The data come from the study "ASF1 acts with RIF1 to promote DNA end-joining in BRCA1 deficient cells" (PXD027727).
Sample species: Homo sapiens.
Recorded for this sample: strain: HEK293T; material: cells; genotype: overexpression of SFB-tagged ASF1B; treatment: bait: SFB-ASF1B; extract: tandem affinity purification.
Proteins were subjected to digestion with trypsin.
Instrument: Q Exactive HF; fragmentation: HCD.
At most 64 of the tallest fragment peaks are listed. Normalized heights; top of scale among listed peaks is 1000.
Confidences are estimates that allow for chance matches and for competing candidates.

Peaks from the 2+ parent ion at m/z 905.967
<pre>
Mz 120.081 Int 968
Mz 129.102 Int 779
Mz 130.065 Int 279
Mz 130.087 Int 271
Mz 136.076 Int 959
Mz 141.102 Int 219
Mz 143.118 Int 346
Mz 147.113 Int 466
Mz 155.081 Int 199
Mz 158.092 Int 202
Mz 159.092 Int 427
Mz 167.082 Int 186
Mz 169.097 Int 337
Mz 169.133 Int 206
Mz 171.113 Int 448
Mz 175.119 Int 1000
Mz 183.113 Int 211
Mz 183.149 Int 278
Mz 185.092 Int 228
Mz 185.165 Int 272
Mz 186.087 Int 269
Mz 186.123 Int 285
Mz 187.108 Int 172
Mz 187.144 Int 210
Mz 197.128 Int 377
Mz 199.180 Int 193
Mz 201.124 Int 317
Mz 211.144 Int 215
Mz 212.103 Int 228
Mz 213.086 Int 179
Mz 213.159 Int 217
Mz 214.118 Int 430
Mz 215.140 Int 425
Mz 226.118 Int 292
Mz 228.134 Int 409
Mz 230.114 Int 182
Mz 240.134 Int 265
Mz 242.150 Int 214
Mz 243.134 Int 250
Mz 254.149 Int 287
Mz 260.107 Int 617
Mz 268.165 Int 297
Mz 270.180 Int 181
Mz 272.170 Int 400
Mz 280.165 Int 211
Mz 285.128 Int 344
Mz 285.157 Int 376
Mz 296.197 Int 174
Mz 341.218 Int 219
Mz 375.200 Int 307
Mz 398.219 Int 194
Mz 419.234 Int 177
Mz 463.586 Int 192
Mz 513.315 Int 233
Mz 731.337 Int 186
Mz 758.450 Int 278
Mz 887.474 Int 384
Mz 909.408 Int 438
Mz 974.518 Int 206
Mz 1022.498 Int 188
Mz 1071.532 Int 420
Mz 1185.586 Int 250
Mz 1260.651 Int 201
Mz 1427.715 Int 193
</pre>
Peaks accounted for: 120.081 is F immonium, 158.092 is y(1)-NH3, 175.119 is y(1), 186.123 is a(2), 214.118 is b(2), 270.180 is int. VAV, 285.157 is b(3), 419.234 is y(3), 1071.532 is y(9), 1185.586 is y(10), 1427.715 is y(12)
Ranked matches:
#1 NVAVLENPSPFHSPFR (confidence 0.80)
Neutral mass: 1809.919 Da